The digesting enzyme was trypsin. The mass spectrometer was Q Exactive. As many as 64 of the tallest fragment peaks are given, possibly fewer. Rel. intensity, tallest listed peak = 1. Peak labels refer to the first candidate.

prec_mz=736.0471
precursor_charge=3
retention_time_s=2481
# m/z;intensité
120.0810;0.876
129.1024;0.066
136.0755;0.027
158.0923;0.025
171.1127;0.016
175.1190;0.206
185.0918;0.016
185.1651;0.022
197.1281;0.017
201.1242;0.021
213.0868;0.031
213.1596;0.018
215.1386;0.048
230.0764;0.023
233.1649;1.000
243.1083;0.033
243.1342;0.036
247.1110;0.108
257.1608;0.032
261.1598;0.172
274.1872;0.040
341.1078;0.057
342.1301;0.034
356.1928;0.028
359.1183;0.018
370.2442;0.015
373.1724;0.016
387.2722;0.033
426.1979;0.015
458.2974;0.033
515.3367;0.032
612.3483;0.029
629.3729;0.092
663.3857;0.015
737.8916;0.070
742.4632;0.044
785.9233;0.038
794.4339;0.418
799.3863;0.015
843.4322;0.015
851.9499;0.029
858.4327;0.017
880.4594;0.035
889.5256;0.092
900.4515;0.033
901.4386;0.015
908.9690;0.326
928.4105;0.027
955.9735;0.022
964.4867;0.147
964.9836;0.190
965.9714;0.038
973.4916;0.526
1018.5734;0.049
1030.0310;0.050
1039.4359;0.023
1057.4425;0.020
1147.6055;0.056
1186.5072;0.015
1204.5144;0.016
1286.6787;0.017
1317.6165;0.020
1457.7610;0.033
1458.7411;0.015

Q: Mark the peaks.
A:
175.1190 y1
274.1872 y2
387.2722 y3
629.3729 y5
742.4632 y6
889.5256 y7
1018.5734 y8
1147.6055 y9
737.8916 y12++
794.4339 y13++
851.9499 y14++
880.4594 y15++
908.9690 y16++
973.4916 y17++
1030.0310 y18++
261.1598 b2
1317.6165 b12
158.0923 y1-NH3
257.1608 y2-NH3
370.2442 y3-NH3
612.3483 y5-NH3
1286.6787 y10-NH3
1457.7610 y12-NH3
785.9233 y13-NH3++
843.4322 y14-NH3++
900.4515 y16-NH3++
964.4867 y17-H2O++
964.9836 y17-NH3++
233.1649 a2
171.1127 internal LG
185.1651 internal LV-CO
213.1596 internal LV
215.1386 internal IE-CO
230.0764 internal GGD
243.1083 internal NQ
243.1342 internal IE
356.1928 internal INQ
359.1183 internal EGGD
120.0810 immonium F

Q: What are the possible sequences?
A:
* FIEGGDLGNREEFINQLVR 99%

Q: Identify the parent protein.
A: 60S ribosomal protein (AA0117_g6745, A0A177D905, Alternaria alternata), residues 228 to 246.

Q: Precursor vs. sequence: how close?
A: The m/z should be 736.0466 in theory, so the error is +0.7 ppm.

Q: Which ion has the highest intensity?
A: What appears at m/z 233.1649 is a2, namely the first 2 residues (FI), charge 1+, minus CO.

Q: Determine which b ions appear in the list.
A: b2 and b12.